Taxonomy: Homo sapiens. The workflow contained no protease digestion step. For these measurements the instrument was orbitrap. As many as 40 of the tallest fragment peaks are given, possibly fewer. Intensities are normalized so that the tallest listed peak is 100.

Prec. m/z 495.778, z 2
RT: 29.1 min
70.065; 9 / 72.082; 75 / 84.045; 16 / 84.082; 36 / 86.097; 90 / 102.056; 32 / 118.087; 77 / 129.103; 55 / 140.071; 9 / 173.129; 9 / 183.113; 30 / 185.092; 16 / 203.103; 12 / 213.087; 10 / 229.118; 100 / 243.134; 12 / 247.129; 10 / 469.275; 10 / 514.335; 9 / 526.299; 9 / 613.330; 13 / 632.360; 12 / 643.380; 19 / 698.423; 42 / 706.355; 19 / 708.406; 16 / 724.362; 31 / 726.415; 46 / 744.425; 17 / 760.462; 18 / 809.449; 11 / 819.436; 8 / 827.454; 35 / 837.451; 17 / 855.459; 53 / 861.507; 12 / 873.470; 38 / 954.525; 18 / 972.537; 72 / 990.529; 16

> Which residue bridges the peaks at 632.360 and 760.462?
The separation is 128.102, consistent with lysine (K) at residue mass 128.095.

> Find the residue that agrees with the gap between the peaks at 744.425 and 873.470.
A gap of 129.045 fits glutamate (E), residue mass 129.043.

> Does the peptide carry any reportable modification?
No, none.

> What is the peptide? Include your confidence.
{"ETKKGSLEV": 0.99}

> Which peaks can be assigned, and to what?
immonium V 72.082
immonium E-H2O 84.045
immonium K-NH3 84.082
immonium L/I 86.097
a1 102.056
y1 118.087
a2 203.103
b2-H2O 213.087
y2-H2O 229.118
int. LE 243.134
y2 247.129
b4-H2O 469.275
b5-H2O 526.299
b6-H2O 613.330
y6 632.360
b7-H2O 726.415
b7 744.425
y7 760.462
b8-H2O 855.459
y8 861.507
b8 873.470

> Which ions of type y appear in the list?
y1, y2, y6, y7 and y8.

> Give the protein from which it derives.
Chromodomain-helicase-DNA-binding protein 6 (CHD6, Q8TD26), residues 1911 to 1919.

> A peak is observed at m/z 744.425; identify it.
The signal at m/z 744.425 is annotated b7: the first 7 residues (ETKKGSL), charge 1+.